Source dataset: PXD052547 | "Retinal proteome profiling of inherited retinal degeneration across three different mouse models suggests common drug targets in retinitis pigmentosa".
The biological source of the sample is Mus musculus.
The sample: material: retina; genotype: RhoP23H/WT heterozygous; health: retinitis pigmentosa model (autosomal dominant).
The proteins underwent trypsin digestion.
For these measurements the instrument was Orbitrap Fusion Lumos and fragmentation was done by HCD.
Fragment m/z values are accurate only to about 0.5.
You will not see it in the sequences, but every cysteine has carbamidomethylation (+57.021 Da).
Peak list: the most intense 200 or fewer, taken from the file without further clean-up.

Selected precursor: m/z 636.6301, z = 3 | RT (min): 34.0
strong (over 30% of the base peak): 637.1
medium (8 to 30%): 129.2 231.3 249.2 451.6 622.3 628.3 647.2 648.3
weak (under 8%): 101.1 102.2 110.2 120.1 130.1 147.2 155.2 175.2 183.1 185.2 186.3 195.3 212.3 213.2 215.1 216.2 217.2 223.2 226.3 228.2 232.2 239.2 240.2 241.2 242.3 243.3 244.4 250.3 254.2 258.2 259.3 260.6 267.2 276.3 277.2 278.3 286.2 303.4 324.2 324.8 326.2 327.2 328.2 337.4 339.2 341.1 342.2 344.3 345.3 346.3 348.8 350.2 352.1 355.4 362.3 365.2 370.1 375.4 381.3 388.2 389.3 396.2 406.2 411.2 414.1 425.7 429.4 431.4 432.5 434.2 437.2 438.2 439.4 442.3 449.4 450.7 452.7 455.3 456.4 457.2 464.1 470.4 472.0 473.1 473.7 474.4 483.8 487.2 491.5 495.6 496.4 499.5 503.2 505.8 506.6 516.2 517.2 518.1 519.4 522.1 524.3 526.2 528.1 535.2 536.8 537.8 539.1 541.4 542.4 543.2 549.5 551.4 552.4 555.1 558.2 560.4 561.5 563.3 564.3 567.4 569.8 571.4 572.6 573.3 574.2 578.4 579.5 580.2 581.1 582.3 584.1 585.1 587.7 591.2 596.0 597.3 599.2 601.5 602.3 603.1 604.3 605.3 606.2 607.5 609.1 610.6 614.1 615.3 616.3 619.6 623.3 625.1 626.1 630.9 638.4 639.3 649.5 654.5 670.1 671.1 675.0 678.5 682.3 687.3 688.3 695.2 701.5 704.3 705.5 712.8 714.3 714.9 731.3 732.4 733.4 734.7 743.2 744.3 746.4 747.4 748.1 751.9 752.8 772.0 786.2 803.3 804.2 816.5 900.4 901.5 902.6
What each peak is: 175.2 y1, 431.4 y3, 560.4 y4, 746.4 y6, 579.5 y10++, 277.2 b2, 406.2 b3, 535.2 b4, 286.2 y2-NH3, 517.2 b4-H2O, 102.2 a1, 249.2 a2, 120.1 F immonium, 432.5 y3 isotope, 561.5 y4 isotope, 747.4 y6 isotope
Possible peptides:
1. EFEEESKQ[Deamidated]PGVSEQQR - moderate
2. EFEEESKQPGVSEQQR isolated at M+1 - very low
A deamidated peptide is hard to tell from a heavier isotope of the unmodified one.
Organism: Mus musculus